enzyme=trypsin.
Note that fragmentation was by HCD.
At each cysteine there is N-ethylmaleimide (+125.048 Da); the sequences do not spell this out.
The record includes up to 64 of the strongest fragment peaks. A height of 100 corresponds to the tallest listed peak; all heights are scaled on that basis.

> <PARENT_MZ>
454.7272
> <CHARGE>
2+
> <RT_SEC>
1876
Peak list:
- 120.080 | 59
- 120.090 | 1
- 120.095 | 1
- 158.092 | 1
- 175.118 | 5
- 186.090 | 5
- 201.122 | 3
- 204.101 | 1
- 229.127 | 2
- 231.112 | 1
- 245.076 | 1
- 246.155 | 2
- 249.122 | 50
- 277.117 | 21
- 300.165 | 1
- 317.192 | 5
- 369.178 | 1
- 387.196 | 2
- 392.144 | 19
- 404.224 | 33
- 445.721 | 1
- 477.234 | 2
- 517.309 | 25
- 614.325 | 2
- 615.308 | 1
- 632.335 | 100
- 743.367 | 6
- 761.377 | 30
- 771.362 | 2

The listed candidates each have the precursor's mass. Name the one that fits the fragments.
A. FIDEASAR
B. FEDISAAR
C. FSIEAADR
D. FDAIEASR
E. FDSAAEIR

B, sequence FEDISAAR.

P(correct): 0.99
Annotation:
imm(F) 120.080
y1-NH3 158.092
y1 175.118
internal IS 201.122
y2-NH3 229.127
internal ED 245.076
y2 246.155
a2 249.122
b2 277.117
y3-NH3 300.165
y3 317.192
y4-NH3 387.196
b3 392.144
y4 404.224
precursor-H2O++ 445.721
y5 517.309
y6-H2O 614.325
y6-NH3 615.308
y6 632.335
y7-H2O 743.367
y7 761.377